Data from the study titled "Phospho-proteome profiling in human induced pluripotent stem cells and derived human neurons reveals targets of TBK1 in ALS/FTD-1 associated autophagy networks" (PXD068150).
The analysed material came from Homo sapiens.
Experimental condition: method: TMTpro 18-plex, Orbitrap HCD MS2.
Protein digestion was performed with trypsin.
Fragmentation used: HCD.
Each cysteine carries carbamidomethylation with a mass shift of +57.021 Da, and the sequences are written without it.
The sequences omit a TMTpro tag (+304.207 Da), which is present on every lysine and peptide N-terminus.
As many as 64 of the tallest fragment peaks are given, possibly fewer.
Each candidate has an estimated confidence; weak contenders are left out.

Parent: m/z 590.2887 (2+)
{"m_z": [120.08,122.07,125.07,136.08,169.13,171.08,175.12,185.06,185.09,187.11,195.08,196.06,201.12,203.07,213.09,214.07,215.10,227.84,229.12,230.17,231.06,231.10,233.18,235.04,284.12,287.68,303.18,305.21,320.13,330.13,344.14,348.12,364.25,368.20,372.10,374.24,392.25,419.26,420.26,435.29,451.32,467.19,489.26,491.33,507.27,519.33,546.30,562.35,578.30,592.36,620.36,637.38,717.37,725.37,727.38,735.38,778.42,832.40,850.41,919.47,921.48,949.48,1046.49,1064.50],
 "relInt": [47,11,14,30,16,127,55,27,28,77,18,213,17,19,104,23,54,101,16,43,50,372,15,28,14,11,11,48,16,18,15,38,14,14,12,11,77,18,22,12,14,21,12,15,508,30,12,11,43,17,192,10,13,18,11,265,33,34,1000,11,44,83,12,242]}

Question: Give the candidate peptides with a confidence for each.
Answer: SDLDDVDP
Certainty: firm

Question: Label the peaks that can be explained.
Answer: 231.10: y2 | 392.25: b1 | 507.27: b2 | 620.36: b3 | 735.38: b4 | 850.41: b5 | 949.48: b6 | 1064.50: b7 | 213.09: y2-H2O | 489.26: b2-H2O | 717.37: b4-H2O | 832.40: b5-H2O | 1046.49: b7-H2O | 364.25: a1 | 592.36: a3 | 921.48: a6 | 187.11: int(DV-CO) | 201.12: int(DL-CO) | 203.07: int(DD-CO) | 215.10: int(DV) | 229.12: int(DL) | 231.06: int(DD) | 330.13: int(DDV) | 344.14: int(DLD) | 305.21: intact tag

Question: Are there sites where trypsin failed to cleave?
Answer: None present.

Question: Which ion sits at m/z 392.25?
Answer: For m/z 392.25, the assignment is b1: the first residue (S), charge 1+.

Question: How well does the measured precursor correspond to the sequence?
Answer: With a calculated m/z of 590.2887, the error comes to +0.1 ppm.